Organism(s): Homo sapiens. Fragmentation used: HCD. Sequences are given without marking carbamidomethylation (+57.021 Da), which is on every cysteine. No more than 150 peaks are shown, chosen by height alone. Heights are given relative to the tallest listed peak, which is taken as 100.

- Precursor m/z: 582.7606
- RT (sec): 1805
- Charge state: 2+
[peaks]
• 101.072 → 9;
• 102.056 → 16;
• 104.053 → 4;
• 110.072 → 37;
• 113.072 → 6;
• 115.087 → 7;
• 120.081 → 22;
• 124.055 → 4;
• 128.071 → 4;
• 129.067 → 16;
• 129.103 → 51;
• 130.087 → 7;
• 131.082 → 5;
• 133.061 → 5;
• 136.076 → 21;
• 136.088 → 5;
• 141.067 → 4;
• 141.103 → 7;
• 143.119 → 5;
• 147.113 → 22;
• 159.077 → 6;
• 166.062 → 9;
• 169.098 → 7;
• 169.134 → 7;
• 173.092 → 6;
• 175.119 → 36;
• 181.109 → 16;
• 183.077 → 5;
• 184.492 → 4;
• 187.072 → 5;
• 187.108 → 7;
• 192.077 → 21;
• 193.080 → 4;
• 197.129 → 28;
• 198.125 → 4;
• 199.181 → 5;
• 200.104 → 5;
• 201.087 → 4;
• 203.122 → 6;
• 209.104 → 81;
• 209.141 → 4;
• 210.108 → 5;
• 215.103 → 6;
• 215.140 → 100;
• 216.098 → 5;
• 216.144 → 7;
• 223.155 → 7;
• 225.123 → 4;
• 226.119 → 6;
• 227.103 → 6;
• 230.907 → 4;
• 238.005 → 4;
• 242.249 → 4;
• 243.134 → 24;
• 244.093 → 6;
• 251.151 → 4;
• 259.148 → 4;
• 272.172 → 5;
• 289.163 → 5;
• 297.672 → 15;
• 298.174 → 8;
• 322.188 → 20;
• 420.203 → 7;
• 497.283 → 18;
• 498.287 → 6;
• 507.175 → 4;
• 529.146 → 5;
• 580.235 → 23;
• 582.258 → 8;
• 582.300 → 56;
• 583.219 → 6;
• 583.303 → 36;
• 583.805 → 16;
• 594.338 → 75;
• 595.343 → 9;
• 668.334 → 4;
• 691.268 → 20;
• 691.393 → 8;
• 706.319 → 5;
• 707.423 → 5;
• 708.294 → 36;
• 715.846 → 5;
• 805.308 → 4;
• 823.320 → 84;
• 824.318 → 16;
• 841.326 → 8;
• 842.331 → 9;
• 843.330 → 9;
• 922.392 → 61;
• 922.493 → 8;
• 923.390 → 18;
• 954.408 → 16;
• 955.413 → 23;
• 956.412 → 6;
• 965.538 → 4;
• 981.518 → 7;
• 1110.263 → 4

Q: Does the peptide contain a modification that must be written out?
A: No, none to report.

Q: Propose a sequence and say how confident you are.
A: EIVDQCMNR
ID confidence: firm, 99%

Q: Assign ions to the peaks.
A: 175.119 is y1, 289.163 is y2, 420.203 is y3, 580.235 is y4, 708.294 is y5, 823.320 is y6, 922.392 is y7, 243.134 is b2, 691.268 is y5-NH3, 805.308 is y6-H2O, 225.123 is b2-H2O, 102.056 is a1, 215.140 is a2, 101.072 is imm. Q, 104.053 is imm. M, 216.144 is a2 iso1, 824.318 is y6 iso1, 923.390 is y7 iso1

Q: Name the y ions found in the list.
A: y1, y2, y3, y4, y5, y6 and y7.

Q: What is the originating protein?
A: Serine palmitoyltransferase 1 (SPTLC1, O15269), residues 414 to 422.

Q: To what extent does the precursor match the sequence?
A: The mass error is +0.3 ppm, as the calculated m/z is 582.7604.

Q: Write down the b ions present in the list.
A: b2.